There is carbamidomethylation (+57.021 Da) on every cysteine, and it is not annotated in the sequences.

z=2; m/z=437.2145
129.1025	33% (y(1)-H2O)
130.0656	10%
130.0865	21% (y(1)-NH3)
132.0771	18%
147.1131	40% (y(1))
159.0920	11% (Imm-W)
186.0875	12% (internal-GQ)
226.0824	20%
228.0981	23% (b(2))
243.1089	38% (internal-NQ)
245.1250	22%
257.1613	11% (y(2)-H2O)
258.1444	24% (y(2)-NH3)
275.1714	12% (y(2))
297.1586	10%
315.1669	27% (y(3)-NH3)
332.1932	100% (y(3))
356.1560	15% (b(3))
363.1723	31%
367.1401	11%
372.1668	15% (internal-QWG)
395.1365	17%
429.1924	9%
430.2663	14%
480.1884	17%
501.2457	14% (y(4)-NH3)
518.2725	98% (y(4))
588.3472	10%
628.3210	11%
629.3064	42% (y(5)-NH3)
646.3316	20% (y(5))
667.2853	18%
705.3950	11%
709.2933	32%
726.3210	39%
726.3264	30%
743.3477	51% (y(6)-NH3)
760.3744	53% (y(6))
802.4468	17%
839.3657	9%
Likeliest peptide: [Acetyl]-ANQWGQK - 0.99
Elemental formula: C38H56N12O12; Calculated monoisotopic mass: 872.4141 Da; Precursor mass error: +0.4 ppm; Explained intensity: 65%; Bond coverage: 6 of 6; Order taken from the database: none

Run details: The study covers Spodoptera frugiperda and Trichoplusia ni. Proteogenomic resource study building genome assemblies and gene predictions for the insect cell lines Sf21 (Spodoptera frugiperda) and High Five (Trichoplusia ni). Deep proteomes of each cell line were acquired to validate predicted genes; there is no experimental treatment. Conditions of this sample: strain: High Five; material: cells; extract: tryptic peptides, high pH reversed-phase prefractionated; method: MaxQuant Andromeda peak list, HCD FTMS. The peptides result from digestion with trypsin. The peak lists were processed by MaxQuant, which moves fragments of known charge to their 1+ m/z.